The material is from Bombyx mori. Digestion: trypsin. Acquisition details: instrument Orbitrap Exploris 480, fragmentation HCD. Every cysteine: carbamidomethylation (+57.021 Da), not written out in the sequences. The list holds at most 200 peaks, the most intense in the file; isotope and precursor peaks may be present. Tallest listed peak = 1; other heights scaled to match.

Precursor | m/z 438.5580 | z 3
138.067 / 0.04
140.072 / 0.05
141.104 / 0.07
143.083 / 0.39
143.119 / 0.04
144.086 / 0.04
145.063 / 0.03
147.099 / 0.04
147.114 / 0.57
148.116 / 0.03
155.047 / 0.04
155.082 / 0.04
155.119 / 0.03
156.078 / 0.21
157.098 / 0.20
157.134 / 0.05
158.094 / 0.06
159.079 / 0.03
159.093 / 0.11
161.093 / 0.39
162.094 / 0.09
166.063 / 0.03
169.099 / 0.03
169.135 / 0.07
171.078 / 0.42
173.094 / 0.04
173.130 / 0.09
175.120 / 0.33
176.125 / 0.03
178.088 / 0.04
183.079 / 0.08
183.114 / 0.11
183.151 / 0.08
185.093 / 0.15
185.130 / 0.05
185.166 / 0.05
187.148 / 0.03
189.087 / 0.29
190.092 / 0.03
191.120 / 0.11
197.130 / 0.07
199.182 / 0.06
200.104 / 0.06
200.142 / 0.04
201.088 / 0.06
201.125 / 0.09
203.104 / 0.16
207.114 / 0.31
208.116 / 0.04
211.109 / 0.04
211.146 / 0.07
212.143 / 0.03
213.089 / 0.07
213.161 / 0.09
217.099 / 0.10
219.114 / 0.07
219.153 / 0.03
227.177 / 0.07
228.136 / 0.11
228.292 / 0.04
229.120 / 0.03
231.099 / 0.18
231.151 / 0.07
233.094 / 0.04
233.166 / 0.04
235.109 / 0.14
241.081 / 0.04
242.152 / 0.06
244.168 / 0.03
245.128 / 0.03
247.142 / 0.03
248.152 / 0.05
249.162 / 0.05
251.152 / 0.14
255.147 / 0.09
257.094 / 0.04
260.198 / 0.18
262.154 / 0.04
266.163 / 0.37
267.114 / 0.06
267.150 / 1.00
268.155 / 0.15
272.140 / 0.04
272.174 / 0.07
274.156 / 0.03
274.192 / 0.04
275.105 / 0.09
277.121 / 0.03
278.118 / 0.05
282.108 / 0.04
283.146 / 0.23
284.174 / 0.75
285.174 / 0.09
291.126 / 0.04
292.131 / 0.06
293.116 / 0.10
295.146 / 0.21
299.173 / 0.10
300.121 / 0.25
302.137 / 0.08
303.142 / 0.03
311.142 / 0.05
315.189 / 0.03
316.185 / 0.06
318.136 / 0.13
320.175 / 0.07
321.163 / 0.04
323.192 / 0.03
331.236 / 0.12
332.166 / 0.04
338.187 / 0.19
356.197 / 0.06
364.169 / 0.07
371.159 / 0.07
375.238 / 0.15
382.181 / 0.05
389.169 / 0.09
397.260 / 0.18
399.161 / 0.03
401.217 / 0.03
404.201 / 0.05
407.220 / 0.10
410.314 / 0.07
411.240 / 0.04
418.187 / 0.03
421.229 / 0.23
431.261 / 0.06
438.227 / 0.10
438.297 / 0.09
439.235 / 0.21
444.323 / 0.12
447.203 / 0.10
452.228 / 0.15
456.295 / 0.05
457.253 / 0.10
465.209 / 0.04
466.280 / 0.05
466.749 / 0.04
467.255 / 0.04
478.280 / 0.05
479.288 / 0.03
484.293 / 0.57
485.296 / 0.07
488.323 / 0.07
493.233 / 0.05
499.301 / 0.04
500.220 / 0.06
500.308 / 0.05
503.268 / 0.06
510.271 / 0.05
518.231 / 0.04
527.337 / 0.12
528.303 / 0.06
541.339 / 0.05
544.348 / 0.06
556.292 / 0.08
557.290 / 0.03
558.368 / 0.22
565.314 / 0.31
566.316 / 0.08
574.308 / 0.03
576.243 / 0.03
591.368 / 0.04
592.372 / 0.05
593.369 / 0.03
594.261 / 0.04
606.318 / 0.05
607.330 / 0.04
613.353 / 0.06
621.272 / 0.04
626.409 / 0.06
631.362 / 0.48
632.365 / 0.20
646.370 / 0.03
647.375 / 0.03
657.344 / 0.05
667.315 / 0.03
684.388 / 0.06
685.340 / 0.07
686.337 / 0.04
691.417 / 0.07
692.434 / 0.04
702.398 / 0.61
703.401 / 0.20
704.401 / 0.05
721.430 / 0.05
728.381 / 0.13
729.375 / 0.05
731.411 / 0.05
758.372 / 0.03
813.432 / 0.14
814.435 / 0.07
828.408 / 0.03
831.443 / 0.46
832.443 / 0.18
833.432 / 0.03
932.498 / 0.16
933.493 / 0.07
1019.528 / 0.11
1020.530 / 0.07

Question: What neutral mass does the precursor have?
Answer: 1312.652 Da; that is (m/z − 1.00728) times 3.

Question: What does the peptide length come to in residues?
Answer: Residue count: 11.

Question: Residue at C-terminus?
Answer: Residue: lysine (K).

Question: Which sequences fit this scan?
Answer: FFSTEAFSLHK, firm

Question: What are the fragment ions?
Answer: 147.114 y1; 148.116 y1 M+1; 266.163 y2-18; 267.150 a2; 268.155 a2 M+1; 284.174 y2; 285.174 y2 M+1; 295.146 b2; 302.137 int TEA; 303.142 int TEA M+1; 316.185 y5^2; 320.175 int SLH-18; 338.187 int SLH; 364.169 b3-18; 382.181 b3; 389.169 int STEA; 397.260 y3; 407.220 y7-18^2; 466.280 y4-18; 466.749 y8^2; 467.255 y8^2 M+1; 484.293 y4; 485.296 y4 M+1; 594.261 b5-18; 613.353 y5-18; 631.362 y5; 632.365 y5 M+1; 684.388 y6-18; 702.398 y6; 703.401 y6 M+1; 704.401 y6 M+2; 813.432 y7-18; 814.435 y7-18 M+1; 831.443 y7; 832.443 y7 M+1; 932.498 y8; 933.493 y8 M+1; 1019.528 y9; 1020.530 y9 M+1

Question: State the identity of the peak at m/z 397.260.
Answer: m/z 397.260 is assigned as y3, that is, the last 3 residues (LHK), charge 1+.

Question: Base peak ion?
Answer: For m/z 267.150, the assignment is a2: the first 2 residues (FF), charge 1+, minus CO.

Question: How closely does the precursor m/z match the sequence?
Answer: Computed m/z 438.5557, giving +5.3 ppm error.

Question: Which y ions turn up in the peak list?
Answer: y1, y2, y3, y4, y5, y6, y7, y8 and y9.